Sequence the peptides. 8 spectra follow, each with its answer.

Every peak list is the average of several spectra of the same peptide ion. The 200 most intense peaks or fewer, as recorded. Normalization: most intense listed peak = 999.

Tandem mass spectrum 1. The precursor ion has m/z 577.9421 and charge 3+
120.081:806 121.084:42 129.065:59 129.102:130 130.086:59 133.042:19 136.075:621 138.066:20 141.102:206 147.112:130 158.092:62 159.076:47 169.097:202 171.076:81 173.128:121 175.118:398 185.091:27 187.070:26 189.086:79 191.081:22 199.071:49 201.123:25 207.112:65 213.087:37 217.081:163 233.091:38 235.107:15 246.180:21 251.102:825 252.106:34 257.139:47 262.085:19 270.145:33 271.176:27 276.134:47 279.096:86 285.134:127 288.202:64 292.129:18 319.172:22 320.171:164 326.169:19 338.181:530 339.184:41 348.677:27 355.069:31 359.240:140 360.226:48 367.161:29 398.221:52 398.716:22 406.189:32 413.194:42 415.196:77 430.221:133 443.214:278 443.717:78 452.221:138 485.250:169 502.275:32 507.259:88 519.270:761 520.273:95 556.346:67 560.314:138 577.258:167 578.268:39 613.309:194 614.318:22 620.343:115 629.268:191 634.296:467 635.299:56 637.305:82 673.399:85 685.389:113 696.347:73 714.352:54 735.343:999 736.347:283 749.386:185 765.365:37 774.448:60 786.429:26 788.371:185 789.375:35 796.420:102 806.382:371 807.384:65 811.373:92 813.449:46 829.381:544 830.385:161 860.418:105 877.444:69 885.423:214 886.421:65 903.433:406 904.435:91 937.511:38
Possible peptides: {"SLHFQTDPATDC[+57.0215]ALR": 0.99}
Taxon: Homo sapiens
Peak assignments: Imm-F = 120.081 | Imm-F 13C = 121.084 | Imm-C(cam) = 133.042 | PA-CO internal = 141.102 | y1-NH3 = 158.092 | PA internal = 169.097 | a2 = 173.128 | y1 = 175.118 | DP-CO internal = 185.091 | TD-CO internal = 189.086 | TD-H2O internal = 199.071 | b2 = 201.123 | DP internal = 213.087 | TD internal = 217.081 | HF-CO internal = 257.139 | PAT internal = 270.145 | y2-NH3 = 271.176 | FQ internal = 276.134 | HF internal = 285.134 | y2 = 288.202 | b3-H2O = 320.171 | b3 = 338.181 | b3 13C = 339.184 | b6-H2O^2+ = 348.677 | y3 = 359.240 | LHF internal = 398.221 | b7-H2O^2+ = 406.189 | HFQ internal = 413.194 | b7^2+ = 415.196 | y8-H2O^2+ = 443.214 | y8-H2O^2+ 13C = 443.717 | y8^2+ = 452.221 | b4 = 485.250 | y4 = 519.270 | y4 13C = 520.273 | b5 = 613.309 | b5 13C = 614.318 | y5 = 634.296 | y5 13C = 635.299 | b6-H2O = 696.347 | b6 = 714.352 | y6 = 735.343 | y6 13C = 736.347 | y7-H2O = 788.371 | y7-H2O 13C = 789.375 | y7 = 806.382 | y7 13C = 807.384 | b7-H2O = 811.373 | b7 = 829.381 | b7 13C = 830.385 | y8-H2O = 885.423 | y8-H2O 13C = 886.421 | y8 = 903.433 | y8 13C = 904.435

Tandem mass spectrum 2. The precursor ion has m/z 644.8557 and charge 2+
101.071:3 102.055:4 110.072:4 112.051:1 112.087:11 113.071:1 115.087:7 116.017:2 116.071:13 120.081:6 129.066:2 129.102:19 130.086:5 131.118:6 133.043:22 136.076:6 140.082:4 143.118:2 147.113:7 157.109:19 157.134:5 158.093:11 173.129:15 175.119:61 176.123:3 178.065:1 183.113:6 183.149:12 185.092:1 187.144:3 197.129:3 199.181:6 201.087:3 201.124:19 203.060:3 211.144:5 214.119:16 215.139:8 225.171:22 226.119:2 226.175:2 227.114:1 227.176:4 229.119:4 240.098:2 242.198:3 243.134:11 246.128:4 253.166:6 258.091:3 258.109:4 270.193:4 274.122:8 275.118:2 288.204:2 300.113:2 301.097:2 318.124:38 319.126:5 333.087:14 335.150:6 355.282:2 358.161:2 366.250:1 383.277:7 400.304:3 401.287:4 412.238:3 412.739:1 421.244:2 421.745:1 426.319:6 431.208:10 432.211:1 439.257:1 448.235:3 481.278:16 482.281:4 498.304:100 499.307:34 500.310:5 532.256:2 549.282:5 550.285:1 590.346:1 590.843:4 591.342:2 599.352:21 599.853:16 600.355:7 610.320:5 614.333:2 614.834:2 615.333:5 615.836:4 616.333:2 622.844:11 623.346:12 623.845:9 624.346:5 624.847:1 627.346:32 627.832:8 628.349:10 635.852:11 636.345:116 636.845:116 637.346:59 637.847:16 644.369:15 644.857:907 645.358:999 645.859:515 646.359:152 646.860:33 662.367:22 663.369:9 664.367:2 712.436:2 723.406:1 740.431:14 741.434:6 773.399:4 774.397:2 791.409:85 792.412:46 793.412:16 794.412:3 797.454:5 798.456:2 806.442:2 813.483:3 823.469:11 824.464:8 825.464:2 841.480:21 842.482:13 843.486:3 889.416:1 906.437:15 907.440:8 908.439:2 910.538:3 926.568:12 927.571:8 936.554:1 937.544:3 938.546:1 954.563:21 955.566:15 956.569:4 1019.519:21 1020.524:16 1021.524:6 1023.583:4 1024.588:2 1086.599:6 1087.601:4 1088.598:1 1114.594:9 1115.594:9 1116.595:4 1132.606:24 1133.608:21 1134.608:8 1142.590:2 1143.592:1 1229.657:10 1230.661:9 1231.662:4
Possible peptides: {"RILDELTLC[+57.0215]R": 0.99}
Peak assignments: Imm-E = 102.055 | Imm-R-NH3 = 112.087 | Imm-C(cam) = 133.043 | y1-H2O = 157.109 | y1-NH3 = 158.093 | y1 = 175.119 | y1 13C = 176.123 | LT-CO internal = 187.144 | LT-H2O internal = 197.129 | IL-CO internal = 199.181 | LD-CO internal = 201.124 | LT internal = 215.139 | IL internal = 227.176 | LD internal = 229.119 | a2 = 242.198 | EL internal = 243.134 | LC[+57.0215]-CO internal = 246.128 | b2-NH3 = 253.166 | b2 = 270.193 | LC[+57.0215] internal = 274.122 | y2-NH3 = 318.124 | y2-NH3 13C = 319.126 | y2 = 335.150 | a3 = 355.282 | LDE internal = 358.161 | b3-NH3 = 366.250 | b3 = 383.277 | b7-H2O^2+ = 412.238 | b7-H2O^2+ 13C = 412.739 | b7^2+ = 421.244 | b7^2+ 13C = 421.745 | y3-NH3 = 431.208 | y3-NH3 13C = 432.211 | y3 = 448.235 | b4-NH3 = 481.278 | b4-NH3 13C = 482.281 | b4 = 498.304 | b4 13C = 499.307 | b4 13C2 = 500.310 | y4-NH3 = 532.256 | y4 = 549.282 | y4 13C = 550.285 | a5 = 599.352 | a5 13C = 600.355 | b5-NH3 = 610.320 | b5 = 627.346 | b5 13C = 628.349 | parent-H2O^2+ = 635.852 | parent-NH3^2+ = 636.345 | parent-NH3^2+ 13C = 636.845 | parent-NH3^2+ 13C2 = 637.346 | parent-NH3^2+ 13C3 = 637.847 | parent^2+ = 644.857 | parent^2+ 13C = 645.358 | parent^2+ 13C2 = 645.859 | parent^2+ 13C3 = 646.359 | y5 = 662.367 | y5 13C = 663.369 | y5 13C2 = 664.367 | a6 = 712.436 | b6-NH3 = 723.406 | b6 = 740.431 | b6 13C = 741.434 | y6-H2O = 773.399 | y6-H2O 13C = 774.397 | y6 = 791.409 | y6 13C = 792.412 | y6 13C2 = 793.412 | y6 13C3 = 794.412 | a7 = 813.483 | b7-H2O = 823.469 | b7-H2O 13C = 824.464 | b7-H2O 13C2 = 825.464 | b7 = 841.480 | b7 13C = 842.482 | b7 13C2 = 843.486 | y7-NH3 = 889.416 | y7 = 906.437 | y7 13C = 907.440 | y7 13C2 = 908.439 | a8 = 926.568 | a8 13C = 927.571 | b8-H2O = 936.554 | b8-NH3 = 937.544 | b8-NH3 13C = 938.546 | b8 = 954.563 | b8 13C = 955.566 | b8 13C2 = 956.569 | y8 = 1019.519 | y8 13C = 1020.524 | y8 13C2 = 1021.524 | a9 = 1086.599 | a9 13C = 1087.601 | a9 13C2 = 1088.598 | b9 = 1114.594 | b9 13C = 1115.594 | b9 13C2 = 1116.595 | y9 = 1132.606 | y9 13C = 1133.608 | y9 13C2 = 1134.608

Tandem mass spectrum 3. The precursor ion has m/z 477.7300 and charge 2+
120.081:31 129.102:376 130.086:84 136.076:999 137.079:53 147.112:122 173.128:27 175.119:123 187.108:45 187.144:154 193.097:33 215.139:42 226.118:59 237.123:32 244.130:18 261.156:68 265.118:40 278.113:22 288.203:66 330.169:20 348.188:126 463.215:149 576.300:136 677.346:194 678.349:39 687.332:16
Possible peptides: {"GGYTLDSNK": 0.99}
Taxon: Homo sapiens
Peak assignments: y1-H2O = 129.102 | y1-NH3 = 130.086 | Imm-Y = 136.076 | Imm-Y 13C = 137.079 | y1 = 147.112 | TL-CO internal = 187.144 | TL internal = 215.139 | YT-CO internal = 237.123 | y2-NH3 = 244.130 | y2 = 261.156 | YT internal = 265.118 | b3 = 278.113 | TLD internal = 330.169 | y3 = 348.188 | y4 = 463.215 | y5 = 576.300 | y6 = 677.346 | y6 13C = 678.349

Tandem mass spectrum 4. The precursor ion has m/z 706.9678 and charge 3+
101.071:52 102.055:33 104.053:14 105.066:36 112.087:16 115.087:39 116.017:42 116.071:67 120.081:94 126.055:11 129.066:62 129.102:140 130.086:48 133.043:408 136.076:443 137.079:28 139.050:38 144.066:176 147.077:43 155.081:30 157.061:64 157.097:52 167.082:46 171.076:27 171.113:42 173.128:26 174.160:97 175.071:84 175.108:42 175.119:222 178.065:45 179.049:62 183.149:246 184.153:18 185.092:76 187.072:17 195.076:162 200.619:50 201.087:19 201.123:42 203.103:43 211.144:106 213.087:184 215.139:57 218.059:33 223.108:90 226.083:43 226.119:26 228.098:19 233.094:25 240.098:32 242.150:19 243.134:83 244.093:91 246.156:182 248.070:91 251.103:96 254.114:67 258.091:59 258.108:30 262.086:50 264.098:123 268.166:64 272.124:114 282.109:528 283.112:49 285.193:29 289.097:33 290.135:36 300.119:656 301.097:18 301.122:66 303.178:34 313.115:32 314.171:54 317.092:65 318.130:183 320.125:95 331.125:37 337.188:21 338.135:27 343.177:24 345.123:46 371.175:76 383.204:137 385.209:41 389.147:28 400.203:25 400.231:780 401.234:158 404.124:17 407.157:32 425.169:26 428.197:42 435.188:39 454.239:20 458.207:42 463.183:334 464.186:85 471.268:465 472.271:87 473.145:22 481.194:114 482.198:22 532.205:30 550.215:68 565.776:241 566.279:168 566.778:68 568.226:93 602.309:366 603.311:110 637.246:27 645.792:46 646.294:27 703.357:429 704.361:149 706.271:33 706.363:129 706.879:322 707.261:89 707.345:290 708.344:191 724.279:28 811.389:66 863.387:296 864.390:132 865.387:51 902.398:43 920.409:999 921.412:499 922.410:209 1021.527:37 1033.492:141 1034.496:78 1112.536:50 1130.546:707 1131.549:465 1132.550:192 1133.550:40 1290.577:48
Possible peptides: {"[+42.0106]-TSSYSSSSC[+57.0215]PLGC[+57.0215]TMAPGAR": 0.99}
Taxon: Homo sapiens
Peak assignments: GA-CO internal = 101.071 | Imm-M = 104.053 | Imm-R-NH3 = 112.087 | a1 = 116.071 | GA internal = 129.066 | Imm-C(cam) = 133.043 | Imm-Y = 136.076 | Imm-Y 13C = 137.079 | b1 = 144.066 | SS-CO internal = 147.077 | PG internal = 155.081 | SS-H2O internal = 157.061 | LG internal = 171.113 | SS internal = 175.071 | y1 = 175.119 | PL-CO internal = 183.149 | PL-CO internal 13C = 184.153 | y4^2+ = 200.619 | a2 = 203.103 | PL internal = 211.144 | b2-H2O = 213.087 | GC[+57.0215] internal = 218.059 | SY-CO internal = 223.108 | APG internal = 226.119 | TM internal = 233.094 | y2 = 246.156 | SC[+57.0215] internal = 248.070 | SY internal = 251.103 | C[+57.0215]P internal = 258.091 | C[+57.0215]T internal = 262.086 | PLG internal = 268.166 | a3 = 290.135 | b3-H2O = 300.119 | b3-H2O 13C = 301.122 | y3 = 303.178 | b3 = 318.130 | SSY-H2O internal = 320.125 | SSY internal = 338.135 | y7-H2O^2+ = 343.177 | SC[+57.0215]P internal = 345.123 | C[+57.0215]PL internal = 371.175 | y4-NH3 = 383.204 | y4 = 400.231 | y4 13C = 401.234 | SSYS internal = 425.169 | C[+57.0215]PLG internal = 428.197 | y5-NH3 = 454.239 | SC[+57.0215]PL internal = 458.207 | b4-H2O = 463.183 | b4-H2O 13C = 464.186 | y5 = 471.268 | y5 13C = 472.271 | b4 = 481.194 | b4 13C = 482.198 | b5-H2O = 550.215 | y11^2+ = 565.776 | y11^2+ 13C = 566.279 | y11^2+ 13C2 = 566.778 | b5 = 568.226 | y6 = 602.309 | y6 13C = 603.311 | b6-H2O = 637.246 | y12^2+ = 645.792 | y12^2+ 13C = 646.294 | y7 = 703.357 | y7 13C = 704.361 | b7-H2O = 724.279 | y8 = 863.387 | y8 13C = 864.390 | y8 13C2 = 865.387 | y9-H2O = 902.398 | y9 = 920.409 | y9 13C = 921.412 | y9 13C2 = 922.410 | y10 = 1033.492 | y10 13C = 1034.496 | y11-H2O = 1112.536 | y11 = 1130.546 | y11 13C = 1131.549 | y11 13C2 = 1132.550 | y11 13C3 = 1133.550 | y12 = 1290.577

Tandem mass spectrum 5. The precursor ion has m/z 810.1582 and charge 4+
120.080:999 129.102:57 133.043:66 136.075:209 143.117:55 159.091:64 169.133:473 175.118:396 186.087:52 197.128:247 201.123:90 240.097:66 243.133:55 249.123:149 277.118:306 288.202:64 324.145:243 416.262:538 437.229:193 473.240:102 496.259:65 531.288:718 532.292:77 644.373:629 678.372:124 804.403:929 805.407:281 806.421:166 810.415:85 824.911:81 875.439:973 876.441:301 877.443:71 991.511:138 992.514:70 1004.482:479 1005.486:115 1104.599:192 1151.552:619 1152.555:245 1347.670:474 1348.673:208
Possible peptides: {"WHLLQQQGLSGSQQGLEPVFEAC[+57.0215]LDQLR": 0.99}
Taxon: Homo sapiens
Peak assignments: Imm-F = 120.080 | Imm-C(cam) = 133.043 | Imm-W = 159.091 | PV-CO internal = 169.133 | y1 = 175.118 | QG internal = 186.087 | PV internal = 197.128 | LS internal = 201.123 | LE internal = 243.133 | FE-CO internal = 249.123 | FE internal = 277.118 | y2 = 288.202 | b2 = 324.145 | y3 = 416.262 | b3 = 437.229 | EPVF internal = 473.240 | b8^2+ = 496.259 | y4 = 531.288 | y4 13C = 532.292 | y5 = 644.373 | b5 = 678.372 | y6 = 804.403 | y6 13C = 805.407 | y6 13C2 = 806.421 | b15^2+ = 824.911 | y7 = 875.439 | y7 13C = 876.441 | y7 13C2 = 877.443 | b8 = 991.511 | b8 13C = 992.514 | y8 = 1004.482 | y8 13C = 1005.486 | b9 = 1104.599 | y9 = 1151.552 | y9 13C = 1152.555 | y11 = 1347.670 | y11 13C = 1348.673

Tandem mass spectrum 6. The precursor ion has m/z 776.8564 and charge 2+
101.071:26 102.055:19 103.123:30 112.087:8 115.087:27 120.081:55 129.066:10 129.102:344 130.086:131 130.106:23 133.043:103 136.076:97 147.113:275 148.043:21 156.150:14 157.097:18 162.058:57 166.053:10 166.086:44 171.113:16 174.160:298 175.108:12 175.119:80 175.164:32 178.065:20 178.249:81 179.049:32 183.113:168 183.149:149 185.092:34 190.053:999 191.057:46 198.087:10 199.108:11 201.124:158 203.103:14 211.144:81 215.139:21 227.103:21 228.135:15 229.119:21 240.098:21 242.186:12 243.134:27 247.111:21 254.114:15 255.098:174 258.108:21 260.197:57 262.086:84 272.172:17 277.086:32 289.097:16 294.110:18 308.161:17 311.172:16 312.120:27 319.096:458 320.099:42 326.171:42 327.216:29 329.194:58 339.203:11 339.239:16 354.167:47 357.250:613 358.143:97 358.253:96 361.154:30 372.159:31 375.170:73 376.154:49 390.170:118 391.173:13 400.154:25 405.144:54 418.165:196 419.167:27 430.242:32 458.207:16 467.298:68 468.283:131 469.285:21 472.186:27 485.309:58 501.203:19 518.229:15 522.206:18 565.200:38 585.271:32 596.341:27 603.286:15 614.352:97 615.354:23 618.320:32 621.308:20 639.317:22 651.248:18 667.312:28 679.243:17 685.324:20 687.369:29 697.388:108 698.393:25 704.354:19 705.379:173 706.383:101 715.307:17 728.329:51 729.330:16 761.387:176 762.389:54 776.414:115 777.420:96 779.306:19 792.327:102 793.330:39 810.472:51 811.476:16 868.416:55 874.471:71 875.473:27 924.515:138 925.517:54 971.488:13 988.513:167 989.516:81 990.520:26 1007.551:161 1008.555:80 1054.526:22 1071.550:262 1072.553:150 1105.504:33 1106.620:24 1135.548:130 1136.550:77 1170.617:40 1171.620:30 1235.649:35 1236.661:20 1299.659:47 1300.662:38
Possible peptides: {"[+42.0106]-M[+15.9949]EVM[+15.9949]NLM[+15.9949]EQPIK": 0.99}
Taxon: Homo sapiens
Peak assignments: Imm-Q = 101.071 | Imm-E = 102.055 | y1-H2O = 129.102 | y1-NH3 = 130.086 | y1-H2O 13C = 130.106 | y1 = 147.113 | a1 = 162.058 | PI-CO internal = 183.149 | b1 = 190.053 | b1 13C = 191.057 | EV-CO internal = 201.124 | PI internal = 211.144 | NL internal = 228.135 | EV internal = 229.119 | EQ-H2O internal = 240.098 | y2-H2O = 242.186 | VM[+15.9949] internal = 247.111 | b2-CH4SO = 255.098 | EQ internal = 258.108 | y2 = 260.197 | M[+15.9949]N internal = 262.086 | M[+15.9949]E internal = 277.086 | b2 = 319.096 | b2 13C = 320.099 | QPI internal = 339.203 | y3-H2O = 339.239 | b3-CH4SO = 354.167 | y3 = 357.250 | EVM[+15.9949]-H2O internal = 358.143 | y3 13C = 358.253 | VM[+15.9949]N internal = 361.154 | M[+15.9949]NL internal = 375.170 | EVM[+15.9949] internal = 376.154 | a3 = 390.170 | a3 13C = 391.173 | b3-H2O = 400.154 | M[+15.9949]EQ internal = 405.144 | b3 = 418.165 | b3 13C = 419.167 | y4-H2O = 467.298 | y4-NH3 = 468.283 | y4-NH3 13C = 469.285 | y4 = 485.309 | b4-CH4SO = 501.203 | LM[+15.9949]EQ internal = 518.229 | M[+15.9949]NLM[+15.9949] internal = 522.206 | b4 = 565.200 | y5-H2O = 596.341 | y5 = 614.352 | y5 13C = 615.354 | a5 = 651.248 | b5 = 679.243 | y6-CH4SO = 697.388 | y6-CH4SO 13C = 698.393 | b6-CH4SO = 728.329 | b6-CH4SO 13C = 729.330 | y6 = 761.387 | y6 13C = 762.389 | b6 = 792.327 | b6 13C = 793.330 | y7-CH4SO = 810.472 | y7-CH4SO 13C = 811.476 | y7 = 874.471 | y7 13C = 875.473 | y8-CH4SO = 924.515 | y8-CH4SO 13C = 925.517 | y8-NH3 = 971.488 | y8 = 988.513 | y8 13C = 989.516 | y8 13C2 = 990.520 | y9-CH4SO = 1071.550 | y9-CH4SO 13C = 1072.553 | y9 = 1135.548 | y9 13C = 1136.550 | y10-CH4SO = 1170.617 | y10-CH4SO 13C = 1171.620 | y11-CH4SO = 1299.659 | y11-CH4SO 13C = 1300.662

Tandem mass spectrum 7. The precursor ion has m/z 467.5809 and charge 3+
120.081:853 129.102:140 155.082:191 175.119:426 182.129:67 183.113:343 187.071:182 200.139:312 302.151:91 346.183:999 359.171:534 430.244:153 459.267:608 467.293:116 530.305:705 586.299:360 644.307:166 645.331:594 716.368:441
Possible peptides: {"QVPGFGVADALGNR": 0.99}
Taxon: Homo sapiens
Peak assignments: Imm-F = 120.081 | PG internal = 155.082 | y1 = 175.119 | AD internal = 187.071 | a2 = 200.139 | PGF internal = 302.151 | y3 = 346.183 | PGFG internal = 359.171 | y4 = 459.267 | y5 = 530.305 | b6 = 586.299 | y6 = 645.331 | y7 = 716.368

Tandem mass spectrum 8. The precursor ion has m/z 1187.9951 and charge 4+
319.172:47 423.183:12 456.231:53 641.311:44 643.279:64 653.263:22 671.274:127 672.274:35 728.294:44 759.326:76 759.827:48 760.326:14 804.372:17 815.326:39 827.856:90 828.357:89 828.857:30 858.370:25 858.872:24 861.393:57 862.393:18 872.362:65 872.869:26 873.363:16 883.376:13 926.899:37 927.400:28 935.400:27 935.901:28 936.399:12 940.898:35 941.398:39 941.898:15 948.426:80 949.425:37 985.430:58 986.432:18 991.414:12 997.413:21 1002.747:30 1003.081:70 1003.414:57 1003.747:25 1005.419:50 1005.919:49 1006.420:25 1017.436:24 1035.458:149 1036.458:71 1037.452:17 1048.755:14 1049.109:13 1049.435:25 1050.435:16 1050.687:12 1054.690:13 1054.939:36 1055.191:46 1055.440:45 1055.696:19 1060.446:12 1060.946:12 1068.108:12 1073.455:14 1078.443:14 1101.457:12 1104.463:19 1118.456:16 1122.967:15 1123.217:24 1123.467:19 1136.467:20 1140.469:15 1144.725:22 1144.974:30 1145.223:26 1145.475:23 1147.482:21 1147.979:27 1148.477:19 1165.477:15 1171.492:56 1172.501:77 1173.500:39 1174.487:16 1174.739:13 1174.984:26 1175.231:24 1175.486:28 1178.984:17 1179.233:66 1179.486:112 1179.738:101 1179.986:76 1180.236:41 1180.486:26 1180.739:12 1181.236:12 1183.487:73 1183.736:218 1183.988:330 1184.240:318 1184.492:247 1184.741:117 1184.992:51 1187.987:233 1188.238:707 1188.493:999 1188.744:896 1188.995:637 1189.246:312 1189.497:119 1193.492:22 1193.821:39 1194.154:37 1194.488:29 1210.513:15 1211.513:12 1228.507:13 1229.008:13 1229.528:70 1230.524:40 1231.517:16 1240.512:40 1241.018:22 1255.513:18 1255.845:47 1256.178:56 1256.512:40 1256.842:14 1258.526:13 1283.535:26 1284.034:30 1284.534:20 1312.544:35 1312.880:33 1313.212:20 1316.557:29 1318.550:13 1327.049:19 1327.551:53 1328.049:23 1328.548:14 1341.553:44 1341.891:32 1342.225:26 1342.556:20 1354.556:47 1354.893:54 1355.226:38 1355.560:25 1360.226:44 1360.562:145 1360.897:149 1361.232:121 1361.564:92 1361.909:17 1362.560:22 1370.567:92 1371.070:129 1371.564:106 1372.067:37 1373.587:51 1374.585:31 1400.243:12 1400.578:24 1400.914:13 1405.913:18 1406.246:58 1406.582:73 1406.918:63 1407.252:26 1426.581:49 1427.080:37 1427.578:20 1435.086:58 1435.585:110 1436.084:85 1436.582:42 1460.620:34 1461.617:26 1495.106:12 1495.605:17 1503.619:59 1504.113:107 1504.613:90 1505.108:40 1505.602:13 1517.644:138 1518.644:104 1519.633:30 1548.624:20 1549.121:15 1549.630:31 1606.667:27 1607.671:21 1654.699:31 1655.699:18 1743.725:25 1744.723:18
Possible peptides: {"SSSSGQHGSGLGESSGFGHHESSSGQSSSYSQHGSGSGHSSGYGQHGSR": 0.99}
Taxon: Homo sapiens
Peak assignments: y3 = 319.172 | y4 = 456.231 | y6 = 641.311 | a7 = 643.279 | b7-H2O = 653.263 | b7 = 671.274 | b7 13C = 672.274 | b8 = 728.294 | y16^2+ = 759.326 | y16^2+ 13C = 759.827 | y16^2+ 13C2 = 760.326 | y7 = 804.372 | b9 = 815.326 | y17^2+ = 827.856 | y17^2+ 13C = 828.357 | y17^2+ 13C2 = 828.857 | y8 = 861.393 | y8 13C = 862.393 | y18-NH3^2+ = 883.376 | y19^2+ = 935.400 | y19^2+ 13C = 935.901 | y19^2+ 13C2 = 936.399 | b20^2+ = 940.898 | b20^2+ 13C = 941.398 | b20^2+ 13C2 = 941.898 | y9 = 948.426 | y9 13C = 949.425 | b11 = 985.430 | b11 13C = 986.432 | y30^3+ = 1002.747 | y30^3+ 13C = 1003.081 | y30^3+ 13C2 = 1003.414 | y30^3+ 13C3 = 1003.747 | b21^2+ = 1005.419 | b21^2+ 13C = 1005.919 | b21^2+ 13C2 = 1006.420 | y10 = 1035.458 | y10 13C = 1036.458 | y10 13C2 = 1037.452 | y21^2+ = 1060.446 | y21^2+ 13C = 1060.946 | y23^2+ = 1147.482 | y23^2+ 13C = 1147.979 | y23^2+ 13C2 = 1148.477 | b13 = 1171.492 | b13 13C = 1172.501 | b13 13C2 = 1173.500 | b13 13C3 = 1174.487 | parent-H2O^4+ = 1183.487 | parent-NH3^4+ = 1183.736 | parent-NH3^4+ 13C = 1183.988 | parent-NH3^4+ 13C2 = 1184.240 | parent-NH3^4+ 13C3 = 1184.492 | parent^4+ = 1187.987 | parent^4+ 13C = 1188.238 | parent^4+ 13C2 = 1188.493 | parent^4+ 13C3 = 1188.744 | y36^3+ = 1193.492 | y36^3+ 13C = 1193.821 | y36^3+ 13C2 = 1194.154 | y36^3+ 13C3 = 1194.488 | b26^2+ = 1228.507 | b26^2+ 13C = 1229.008 | y12 = 1229.528 | a14 = 1230.524 | a14 13C = 1231.517 | b14-H2O = 1240.512 | y38^3+ = 1255.513 | y38^3+ 13C = 1255.845 | y38^3+ 13C2 = 1256.178 | y38^3+ 13C3 = 1256.512 | b14 = 1258.526 | y26^2+ = 1283.535 | y26^2+ 13C = 1284.034 | y26^2+ 13C2 = 1284.534 | y27^2+ = 1327.049 | b15-H2O = 1327.551 | b15-H2O 13C = 1328.548 | y42^3+ = 1360.226 | y42^3+ 13C = 1360.562 | y42^3+ 13C2 = 1360.897 | y42^3+ 13C3 = 1361.232 | y28^2+ = 1370.567 | y28^2+ 13C = 1371.070 | y28^2+ 13C2 = 1371.564 | y28^2+ 13C3 = 1372.067 | y14 = 1373.587 | y14 13C = 1374.585 | y43^3+ = 1405.913 | y43^3+ 13C = 1406.246 | y43^3+ 13C2 = 1406.582 | y43^3+ 13C3 = 1406.918 | y29-NH3^2+ = 1426.581 | y29-NH3^2+ 13C = 1427.080 | y29-NH3^2+ 13C2 = 1427.578 | y29^2+ = 1435.086 | y29^2+ 13C = 1435.585 | y29^2+ 13C2 = 1436.084 | y29^2+ 13C3 = 1436.582 | y15 = 1460.620 | y15 13C = 1461.617 | y30-NH3^2+ = 1495.106 | y30-NH3^2+ 13C = 1495.605 | y30^2+ = 1503.619 | y30^2+ 13C = 1504.113 | y30^2+ 13C2 = 1504.613 | y30^2+ 13C3 = 1505.108 | y16 = 1517.644 | y16 13C = 1518.644 | y16 13C2 = 1519.633 | b18 = 1606.667 | b18 13C = 1607.671 | y17 = 1654.699 | y17 13C = 1655.699 | b19 = 1743.725 | b19 13C = 1744.723

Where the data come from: Taxon: Homo sapiens. Spectra were acquired by HCD fragmentation.